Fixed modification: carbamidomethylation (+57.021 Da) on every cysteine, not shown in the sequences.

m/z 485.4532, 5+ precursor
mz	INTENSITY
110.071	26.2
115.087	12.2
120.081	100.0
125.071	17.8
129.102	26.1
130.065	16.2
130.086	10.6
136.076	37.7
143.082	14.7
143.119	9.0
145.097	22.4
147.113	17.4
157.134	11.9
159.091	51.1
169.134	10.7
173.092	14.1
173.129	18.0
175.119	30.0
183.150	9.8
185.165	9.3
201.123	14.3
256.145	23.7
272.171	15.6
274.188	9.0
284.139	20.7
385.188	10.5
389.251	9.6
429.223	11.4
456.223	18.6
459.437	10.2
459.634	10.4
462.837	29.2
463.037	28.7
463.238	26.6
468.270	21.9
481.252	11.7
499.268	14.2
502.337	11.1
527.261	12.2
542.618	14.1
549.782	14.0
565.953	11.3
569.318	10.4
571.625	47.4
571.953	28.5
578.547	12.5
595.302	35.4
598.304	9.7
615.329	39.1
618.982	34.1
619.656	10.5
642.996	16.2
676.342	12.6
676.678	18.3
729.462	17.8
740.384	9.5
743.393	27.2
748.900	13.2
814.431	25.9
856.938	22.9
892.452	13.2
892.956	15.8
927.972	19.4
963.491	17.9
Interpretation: IPWTAAASELREHFAQFGHVR 99%
Molecular formula: C111H163N33O29 | Calculated monoisotopic mass: 2422.2294 Da | Mass error: +0.1 ppm | Explained intensity: 70% | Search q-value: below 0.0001 | Protein's organism: Mus musculus | Measured neutral mass: 2422.230 Da
Identified fragments: [(120.081, "imm(F)"), (159.091, "imm(W)"), (571.625, "y14+++"), (615.329, "y5+"), (595.302, "y15+++"), (618.982, "y16+++"), (175.119, "y1+"), (462.837, "y20^5"), (463.037, "y20^5 iso1"), (743.393, "y6+"), (463.238, "y20^5 iso2"), (110.071, "imm(H)"), (814.431, "y7+"), (256.145, "int. PW-CO"), (856.938, "y14++"), (145.097, "int. TA-CO"), (468.270, "y4+"), (284.139, "int. PW"), (927.972, "y16++"), (456.223, "int. PWTA"), (676.678, "y18+++ iso1"), (963.491, "y17++"), (892.956, "y15++ iso1"), (143.082, "int. AA"), (173.092, "int. TA"), (542.618, "y13+++"), (549.782, "y9++"), (748.900, "y12++"), (892.452, "y15++"), (676.342, "y18+++"), (115.087, "int. AA-CO"), (527.261, "int. PWTAA"), (481.252, "y8++"), (385.188, "int. PWT"), (569.318, "b5+"), (183.150, "a2+"), (598.304, "y5-NH3+"), (740.384, "y12-NH3++"), (274.188, "y2+")]

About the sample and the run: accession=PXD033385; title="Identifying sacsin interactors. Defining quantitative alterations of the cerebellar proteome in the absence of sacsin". Species listed for the study: Homo sapiens and Mus musculus. Protease used: trypsin. How were the ions fragmented? By HCD.